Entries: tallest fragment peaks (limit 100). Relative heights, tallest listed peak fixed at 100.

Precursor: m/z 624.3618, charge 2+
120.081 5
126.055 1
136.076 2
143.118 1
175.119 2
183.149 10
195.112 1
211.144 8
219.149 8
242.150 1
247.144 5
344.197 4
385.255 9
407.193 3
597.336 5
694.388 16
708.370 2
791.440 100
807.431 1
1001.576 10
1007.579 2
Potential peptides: {"FVPLPPPDPLR": 0.99}
Modified residues: none
Chemical formula: C61H94N14O14
Calculated mass: 1246.7074 Da
Error: +1.3 ppm
Intensity explained: 95%
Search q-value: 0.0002
Ions assigned:
175.119: y1
385.255: y3
597.336: y5
694.388: y6
791.440: y7
1001.576: y9
247.144: b2
344.197: b3
219.149: a2
183.149: internal PL-CO
195.112: internal PP
211.144: internal PL
407.193: internal PPPD
120.081: imm(F)

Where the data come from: The sample was sourced from Arabidopsis thaliana. Sample conditions: strain: Col-0; material: root; treatment: biotin 150 µM, 1 h; extract: streptavidin pull-down of biotinylated proteins. The protease here was trypsin. Instrument of acquisition: Q Exactive HF. The software merged each recognised isotope cluster into one peak at charge 1.